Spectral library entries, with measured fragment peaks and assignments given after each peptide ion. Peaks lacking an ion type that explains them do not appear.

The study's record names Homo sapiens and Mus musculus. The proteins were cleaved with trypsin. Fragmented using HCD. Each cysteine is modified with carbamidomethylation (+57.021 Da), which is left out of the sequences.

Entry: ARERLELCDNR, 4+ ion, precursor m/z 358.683
112.087	4	Imm-R-NH3
133.043	21	Imm-C(cam)
158.092	8	y1-NH3
175.118	22	y1
257.150	5	b4++
272.137	9	y2-NH3
289.162	39	y2
313.691	6	b5++
378.212	100	b6++
387.161	5	y3-NH3
404.189	26	y3
434.755	21	b7++
564.224	5	y4
Est. probability: 0.99

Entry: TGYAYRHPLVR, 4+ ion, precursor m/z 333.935
110.071	17	Imm-H
131.081	8	a2
136.076	75	Imm-Y
141.066	4	b2-H2O
159.076	3	b2
175.119	23	y1
183.150	10	int PL-CO
193.097	65	int GY-CO
207.113	5	int YA-CO
211.145	6	int PL
221.092	14	int GY
235.107	4	int YA
242.666	64	y4++
274.187	18	y2
337.868	4	y8+++
387.271	29	y3
389.245	5	y6++
391.206	6	int AYR
392.220	24	y9+++
411.228	32	y10+++
470.779	25	y7++
484.323	36	y4
497.782	10	y8-NH3++
506.296	100	y8++
528.269	6	int AYRH
554.281	4	int YRHP
571.293	3	b10-NH3++
621.384	7	y5
Est. probability: 0.99

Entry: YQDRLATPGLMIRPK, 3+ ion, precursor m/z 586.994
127.087	8	int PG-CO
129.102	10	y1-H2O
136.075	58	Imm-Y
147.113	7	y1
155.081	29	int PG
244.165	4	y2
268.166	17	int PGL
292.128	5	b2
322.699	8	y5++
374.195	5	b6++
379.241	6	y6++
399.204	4	int PGLM
400.267	12	y3
401.232	4	int MIR
415.711	7	b7-H2O++
424.714	10	b7++
456.278	100	y8++
492.754	7	b9-H2O++
501.753	9	b9++
513.351	50	y4
549.290	3	b10-H2O++
558.298	6	b10++
563.254	6	b4
580.983	5	prec-H2O+++
644.391	93	y5
719.383	7	a6
734.430	27	y13++
747.378	42	b6
757.473	35	y6
789.450	6	y14-H2O++
797.478	3	y7-NH3
798.452	20	y14++
814.496	87	y7
820.429	26	a7
830.411	33	b7-H2O
848.426	97	b7
894.524	4	y8-NH3
911.550	83	y8
1002.496	46	b9
1012.586	5	y9
1087.581	7	a10
1115.589	15	b10
Est. probability: 0.99

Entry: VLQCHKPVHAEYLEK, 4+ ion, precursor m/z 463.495
110.071	100	Imm-H
129.102	99	y1-H2O
130.086	51	y1-NH3
136.075	43	Imm-Y
147.113	85	y1
185.165	61	a2
213.159	11	b2
276.161	20	y2
445.222	35	y7++
450.912	12	y11+++
504.255	15	y12+++
546.937	12	y13+++
547.270	23	y13+++ isotope
584.634	63	y14+++
607.339	13	y10++
650.337	12	b11++
681.339	20	y5
731.864	13	b12++
746.868	11	y12-H2O++
752.393	36	y6
755.880	39	y12++
788.419	18	b13++
1085.557	30	y9
Est. probability: 0.99